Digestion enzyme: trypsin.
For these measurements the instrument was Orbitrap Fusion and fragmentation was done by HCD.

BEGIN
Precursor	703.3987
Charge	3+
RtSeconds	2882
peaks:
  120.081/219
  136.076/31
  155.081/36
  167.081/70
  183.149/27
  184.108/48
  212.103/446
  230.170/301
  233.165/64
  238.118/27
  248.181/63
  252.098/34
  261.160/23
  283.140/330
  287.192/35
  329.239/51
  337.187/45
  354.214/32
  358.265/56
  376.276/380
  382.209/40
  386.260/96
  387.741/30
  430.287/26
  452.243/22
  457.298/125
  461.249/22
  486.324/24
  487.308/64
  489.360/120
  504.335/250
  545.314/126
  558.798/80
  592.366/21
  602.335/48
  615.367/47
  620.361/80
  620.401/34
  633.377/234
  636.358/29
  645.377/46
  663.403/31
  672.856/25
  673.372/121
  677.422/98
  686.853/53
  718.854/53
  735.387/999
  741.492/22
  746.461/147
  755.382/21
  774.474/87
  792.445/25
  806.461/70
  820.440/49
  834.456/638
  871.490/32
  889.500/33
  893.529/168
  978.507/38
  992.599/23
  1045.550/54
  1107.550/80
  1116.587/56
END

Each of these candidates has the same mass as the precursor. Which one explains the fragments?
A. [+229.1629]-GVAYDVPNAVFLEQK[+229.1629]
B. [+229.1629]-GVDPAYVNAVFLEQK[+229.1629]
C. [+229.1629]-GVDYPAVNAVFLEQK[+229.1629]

A. The b and y ion matches total 14 for A, 10 for B and 10 for C.

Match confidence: 99%
Annotated peaks:
- 120.081: immonium F
- 136.076: immonium Y
- 184.108: internal PN-CO
- 212.103: internal PN
- 230.170: intact tag
- 233.165: internal FL-CO
- 261.160: internal FL
- 283.140: internal PNA
- 287.192: b1
- 358.265: a2
- 376.276: y1
- 382.209: internal VPNA
- 386.260: b2
- 457.298: b3
- 486.324: y2-H2O
- 487.308: y2-NH3
- 504.335: y2
- 592.366: a4
- 615.367: y3-H2O
- 620.361: b4
- 633.377: y3
- 735.387: b5
- 746.461: y4
- 806.461: a6
- 834.456: b6
- 893.529: y5
- 992.599: y6
- 1045.550: b8
- 1116.587: b9